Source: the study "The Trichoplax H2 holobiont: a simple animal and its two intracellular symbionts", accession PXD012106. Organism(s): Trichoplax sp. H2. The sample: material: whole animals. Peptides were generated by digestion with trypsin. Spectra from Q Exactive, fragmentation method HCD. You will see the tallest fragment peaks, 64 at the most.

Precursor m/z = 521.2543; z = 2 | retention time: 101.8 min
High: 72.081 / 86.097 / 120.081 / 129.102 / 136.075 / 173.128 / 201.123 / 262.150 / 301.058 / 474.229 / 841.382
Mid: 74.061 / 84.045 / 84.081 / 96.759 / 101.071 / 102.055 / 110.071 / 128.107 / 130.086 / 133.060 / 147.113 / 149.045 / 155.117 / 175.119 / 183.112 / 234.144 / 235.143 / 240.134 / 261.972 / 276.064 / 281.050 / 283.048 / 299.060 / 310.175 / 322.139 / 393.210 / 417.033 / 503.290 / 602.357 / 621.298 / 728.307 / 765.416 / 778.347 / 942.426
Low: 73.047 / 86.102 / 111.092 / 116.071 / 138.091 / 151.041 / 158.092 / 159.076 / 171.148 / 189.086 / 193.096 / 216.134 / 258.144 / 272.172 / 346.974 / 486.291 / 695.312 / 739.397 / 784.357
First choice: VTGYFPDSR
Certainty: very strong, 99%
Calculated mass: 1040.4927 Da | Precursor error: +1.3 ppm | Matched intensity: 47% | Bonds covered: 7 of 8 | Neutral mass: 1040.494 Da
What each peak is: [(72.081, "immonium V"), (74.061, "immonium T"), (120.081, "immonium F"), (136.075, "immonium Y"), (158.092, "y1-NH3"), (159.076, "TG internal"), (173.128, "a2"), (175.119, "y1"), (183.112, "b2-H2O"), (201.123, "b2"), (240.134, "b3-H2O"), (258.144, "b3"), (262.150, "y2"), (322.139, "TGY internal"), (474.229, "y4"), (621.298, "y5"), (784.357, "y6"), (841.382, "y7"), (942.426, "y8")]